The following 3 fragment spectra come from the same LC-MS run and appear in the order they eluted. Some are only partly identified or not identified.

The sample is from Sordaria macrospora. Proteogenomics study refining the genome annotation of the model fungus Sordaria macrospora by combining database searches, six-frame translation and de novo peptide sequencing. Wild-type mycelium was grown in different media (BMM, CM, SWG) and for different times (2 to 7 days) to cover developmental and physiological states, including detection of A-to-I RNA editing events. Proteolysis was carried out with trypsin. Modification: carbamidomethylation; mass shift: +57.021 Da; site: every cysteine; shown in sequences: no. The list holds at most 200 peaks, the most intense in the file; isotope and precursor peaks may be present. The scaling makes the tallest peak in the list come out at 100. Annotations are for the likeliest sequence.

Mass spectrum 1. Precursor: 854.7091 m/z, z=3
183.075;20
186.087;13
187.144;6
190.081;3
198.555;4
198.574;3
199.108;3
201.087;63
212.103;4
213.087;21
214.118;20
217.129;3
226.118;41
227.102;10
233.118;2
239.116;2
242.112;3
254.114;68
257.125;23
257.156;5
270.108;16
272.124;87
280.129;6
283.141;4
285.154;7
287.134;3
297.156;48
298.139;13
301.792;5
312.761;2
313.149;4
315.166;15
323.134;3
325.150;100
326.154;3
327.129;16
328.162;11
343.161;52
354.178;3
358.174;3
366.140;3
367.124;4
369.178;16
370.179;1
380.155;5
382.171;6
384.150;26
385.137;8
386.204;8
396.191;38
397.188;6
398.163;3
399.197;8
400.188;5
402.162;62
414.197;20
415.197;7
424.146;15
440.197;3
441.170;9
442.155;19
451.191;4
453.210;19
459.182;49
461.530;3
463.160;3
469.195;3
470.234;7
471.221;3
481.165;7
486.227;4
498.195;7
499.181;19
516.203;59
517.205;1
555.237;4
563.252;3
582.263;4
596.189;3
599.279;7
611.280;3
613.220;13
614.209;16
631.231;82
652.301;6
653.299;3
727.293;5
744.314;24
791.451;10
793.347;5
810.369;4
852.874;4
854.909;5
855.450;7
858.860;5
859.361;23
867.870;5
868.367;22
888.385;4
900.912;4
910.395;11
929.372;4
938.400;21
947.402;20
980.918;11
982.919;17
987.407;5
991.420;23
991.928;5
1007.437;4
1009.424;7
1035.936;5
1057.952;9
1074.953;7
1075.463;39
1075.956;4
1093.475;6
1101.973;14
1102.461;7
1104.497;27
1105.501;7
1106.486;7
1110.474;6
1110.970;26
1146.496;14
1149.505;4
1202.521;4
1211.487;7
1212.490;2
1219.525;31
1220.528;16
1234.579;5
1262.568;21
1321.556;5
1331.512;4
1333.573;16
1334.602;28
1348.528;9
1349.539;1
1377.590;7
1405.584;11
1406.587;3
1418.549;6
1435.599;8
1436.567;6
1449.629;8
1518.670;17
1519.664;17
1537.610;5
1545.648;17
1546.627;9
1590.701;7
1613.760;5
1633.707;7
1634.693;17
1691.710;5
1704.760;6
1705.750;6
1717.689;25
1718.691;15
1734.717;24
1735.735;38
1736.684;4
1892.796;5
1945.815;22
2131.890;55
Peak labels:
mz,ion
183.08,b2-H2O
186.09,GQ internal
190.08,y2
199.11,TP internal
201.09,b2
212.10,GGP internal
213.09,PD internal
214.12,AAA internal
254.11,b3-H2O
257.13,AGQ internal
270.11,GPD internal
272.12,b3
285.15,AAAA internal
315.17,a4
325.15,b4-H2O
326.15,b4-H2O M+1
327.13,N[+0.9840]GGP internal
328.16,AAGQ internal
343.16,b4
358.17,QAGT internal
384.15,y4-H2O
385.14,y4-NH3
386.20,a5
396.19,b5-H2O
402.16,y4
414.20,b5
415.20,b5 M+1
441.17,y5-H2O
442.16,y5-NH3
453.21,b6-H2O
459.18,y5
471.22,b6
498.20,y6-H2O
499.18,y6-NH3
516.20,y6
517.21,y6 M+1
599.28,b7
611.28,PTTSHS internal
613.22,y7-H2O
614.21,y7-NH3
631.23,y7
652.30,b8-H2O
653.30,b8-H2O M+1
727.29,y8-NH3
744.31,y8
810.37,b10-H2O
858.86,y17-H2O 2+
859.36,y17-NH3 2+
867.87,y17 2+
987.41,y10
1074.95,y22 2+
1101.97,y23-NH3 2+
1110.47,y23 2+
1211.49,y12
1212.49,y12 M+1
1331.51,y13-NH3
1334.60,b15-NH3
1418.55,y14-NH3
1717.69,y17-NH3
1718.69,y17-NH3 M+1
1734.72,y17
1735.74,y17 M+1
1892.80,y19
1945.82,y20-H2O
2131.89,y22-NH3
Hits:
* EAAAAGQAGTPTTSHSHQDIN[+0.9840]GGPDGN: 0.98
Theoretical neutral mass: 2561.1015 Da
Observed mass: 2561.105 Da
Order taken from the database: E1-A2, G9-T10, P11-H15, S16-H17, Q18-D19, P24-D25, G26-N27

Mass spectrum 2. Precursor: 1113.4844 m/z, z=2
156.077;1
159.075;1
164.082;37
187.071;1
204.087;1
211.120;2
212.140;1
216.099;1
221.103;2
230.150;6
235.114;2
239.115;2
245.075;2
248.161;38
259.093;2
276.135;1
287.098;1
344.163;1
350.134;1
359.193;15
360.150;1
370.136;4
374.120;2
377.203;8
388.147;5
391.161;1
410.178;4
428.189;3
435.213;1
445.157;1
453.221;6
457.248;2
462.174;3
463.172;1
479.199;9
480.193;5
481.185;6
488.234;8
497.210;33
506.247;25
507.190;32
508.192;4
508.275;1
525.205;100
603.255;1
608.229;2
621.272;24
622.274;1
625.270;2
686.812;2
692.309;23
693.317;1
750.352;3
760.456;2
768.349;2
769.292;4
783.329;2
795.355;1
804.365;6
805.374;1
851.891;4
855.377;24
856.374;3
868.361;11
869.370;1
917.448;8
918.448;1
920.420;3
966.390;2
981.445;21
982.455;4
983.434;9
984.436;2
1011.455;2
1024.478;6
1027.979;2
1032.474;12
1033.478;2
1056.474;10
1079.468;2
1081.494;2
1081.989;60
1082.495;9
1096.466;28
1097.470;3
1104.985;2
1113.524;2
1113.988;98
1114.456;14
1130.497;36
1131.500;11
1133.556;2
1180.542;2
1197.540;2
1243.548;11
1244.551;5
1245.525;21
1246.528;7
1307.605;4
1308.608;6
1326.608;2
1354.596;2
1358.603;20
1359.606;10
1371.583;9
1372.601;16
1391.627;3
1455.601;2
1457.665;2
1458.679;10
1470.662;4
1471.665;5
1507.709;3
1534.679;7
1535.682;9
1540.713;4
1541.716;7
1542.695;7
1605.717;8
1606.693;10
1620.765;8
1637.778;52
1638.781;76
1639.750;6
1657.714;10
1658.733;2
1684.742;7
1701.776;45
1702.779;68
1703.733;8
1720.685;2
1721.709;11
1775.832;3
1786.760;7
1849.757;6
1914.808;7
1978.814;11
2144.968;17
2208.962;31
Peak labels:
mz,ion
159.08,AD-CO internal
187.07,AD internal
211.12,TH-CO internal
216.10,NT internal
221.10,TH-H2O internal
230.15,y2-H2O
239.12,TH internal
245.08,DE internal
248.16,y2
259.09,EE internal
276.14,FQ internal
287.10,b3
344.16,PM[+15.9949]V internal
350.13,YAD internal
359.19,y3-H2O
360.15,a4
370.14,b4-H2O
374.12,DEE internal
377.20,y3
388.15,b4
391.16,DFQ internal
410.18,GNTH internal
445.16,ADEE internal
457.25,PM[+15.9949]VI internal
488.23,y4-H2O
497.21,a5
506.25,y4
507.19,b5-H2O
508.19,b5-H2O M+1
525.21,b5
603.26,y5-H2O
621.27,y5
622.27,y5 M+1
692.31,y6
693.32,y6 M+1
769.29,b7
804.37,b8-CH4SO
805.37,b8-CH4SO M+1
855.38,y7
856.37,y7 M+1
868.36,b8
869.37,b8 M+1
917.45,b9-CH4SO
918.45,b9-CH4SO M+1
981.45,b9
982.46,b9 M+1
983.43,y8
984.44,y8 M+1
1032.47,b10-CH4SO
1033.48,b10-CH4SO M+1
1081.49,p-CH4SO 2+
1096.47,b10
1097.47,b10 M+1
1104.99,p-NH3 2+
1130.50,y9
1131.50,y9 M+1
1243.55,b11
1244.55,b11 M+1
1245.53,y10
1246.53,y10 M+1
1307.61,b12-CH4SO
1308.61,b12-CH4SO M+1
1358.60,y11
1359.61,y11 M+1
1371.58,b12
1457.67,y12
1470.66,b13-CH4SO
1471.67,b13-CH4SO M+1
1534.68,b13
1535.68,b13 M+1
1540.71,y13-CH4SO
1605.72,b14
1637.78,y14-CH4SO
1638.78,y14-CH4SO M+1
1684.74,y14-NH3
1701.78,y14
1702.78,y14 M+1
1849.76,b16
1914.81,b17-CH4SO
1978.81,b17
Hits:
* N[+0.9840]GNTHPM[+15.9949]VIDFQYADEETK: 0.70
* NGN[+0.9840]THPM[+15.9949]VIDFQYADEETK: 0.25
Same sequence; the site is what is uncertain.
Observed mass: 2224.954 Da

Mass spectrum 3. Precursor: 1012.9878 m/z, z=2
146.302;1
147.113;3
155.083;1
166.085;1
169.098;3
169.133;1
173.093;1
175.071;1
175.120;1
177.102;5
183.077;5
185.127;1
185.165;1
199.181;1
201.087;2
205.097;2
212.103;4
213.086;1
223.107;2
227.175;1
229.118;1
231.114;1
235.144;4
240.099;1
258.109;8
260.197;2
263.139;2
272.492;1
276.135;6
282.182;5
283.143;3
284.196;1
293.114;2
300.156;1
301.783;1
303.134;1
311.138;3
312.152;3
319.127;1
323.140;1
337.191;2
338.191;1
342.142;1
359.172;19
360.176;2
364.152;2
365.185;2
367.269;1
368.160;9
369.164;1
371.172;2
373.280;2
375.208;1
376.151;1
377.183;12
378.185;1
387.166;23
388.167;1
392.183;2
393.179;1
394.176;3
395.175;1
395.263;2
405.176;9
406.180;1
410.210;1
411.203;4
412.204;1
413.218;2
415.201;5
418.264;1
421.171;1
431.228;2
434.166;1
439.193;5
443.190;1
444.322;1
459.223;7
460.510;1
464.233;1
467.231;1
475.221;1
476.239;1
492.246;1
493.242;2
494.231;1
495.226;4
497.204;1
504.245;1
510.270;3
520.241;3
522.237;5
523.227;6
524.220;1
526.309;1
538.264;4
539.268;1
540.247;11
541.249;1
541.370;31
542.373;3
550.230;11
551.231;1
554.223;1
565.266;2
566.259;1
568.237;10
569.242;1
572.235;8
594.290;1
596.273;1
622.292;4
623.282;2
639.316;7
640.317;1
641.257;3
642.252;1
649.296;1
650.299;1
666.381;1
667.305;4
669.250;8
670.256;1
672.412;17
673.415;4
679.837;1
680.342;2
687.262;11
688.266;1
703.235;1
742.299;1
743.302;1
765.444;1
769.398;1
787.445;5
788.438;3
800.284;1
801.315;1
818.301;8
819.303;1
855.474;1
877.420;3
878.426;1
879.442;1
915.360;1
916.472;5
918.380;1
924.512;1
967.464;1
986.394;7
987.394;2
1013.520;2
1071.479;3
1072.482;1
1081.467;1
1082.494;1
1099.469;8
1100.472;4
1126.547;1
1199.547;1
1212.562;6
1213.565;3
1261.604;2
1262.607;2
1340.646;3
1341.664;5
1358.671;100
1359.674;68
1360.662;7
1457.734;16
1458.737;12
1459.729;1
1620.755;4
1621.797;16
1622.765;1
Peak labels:
mz,ion
147.11,y1
169.10,PA internal
173.09,a2
177.10,GF-CO internal
183.08,b2-H2O
185.13,AL internal
199.18,LL-CO internal
201.09,b2
205.10,GF internal
227.18,LL internal
235.14,YV-CO internal
240.10,b3-H2O
258.11,b3
260.20,y2
263.14,YV internal
276.14,AGF internal
282.18,PAL internal
283.14,FY-CO internal
311.14,FY internal
368.16,GFY internal
369.16,GFY internal M+1
373.28,y3
377.18,a4
378.19,a4 M+1
387.17,b4-H2O
388.17,b4-H2O M+1
395.26,PALL internal
405.18,b4
406.18,b4 M+1
410.21,FYV internal
413.22,MPAL internal
443.19,PD[-18.0106]TF internal
444.32,y4
467.23,GFYV internal
540.25,a5
541.25,a5 M+1
541.37,y5
542.37,y5 M+1
550.23,b5-H2O
551.23,b5-H2O M+1
568.24,b5
569.24,b5 M+1
572.24,PD[-18.0106]TFE internal
639.32,a6
640.32,a6 M+1
649.30,b6-H2O
650.30,b6-H2O M+1
667.31,b6
672.41,y6
673.42,y6 M+1
679.84,y12 2+
687.26,PD[-18.0106]TFED internal
688.27,PD[-18.0106]TFED internal M+1
787.45,y7
916.47,y8
1261.60,y11
1262.61,y11 M+1
1340.65,y12-H2O
1358.67,y12
1359.67,y12 M+1
1457.73,y13
1458.74,y13 M+1
1459.73,y13 M+2
Hits:
* EAGFYVPD[-18.0106]TFEDMPALLK: 0.75
* EAGFYVPDT[-18.0106]FEDMPALLK: 0.15
Same sequence; the site is what is uncertain.
Observed mass: 2023.961 Da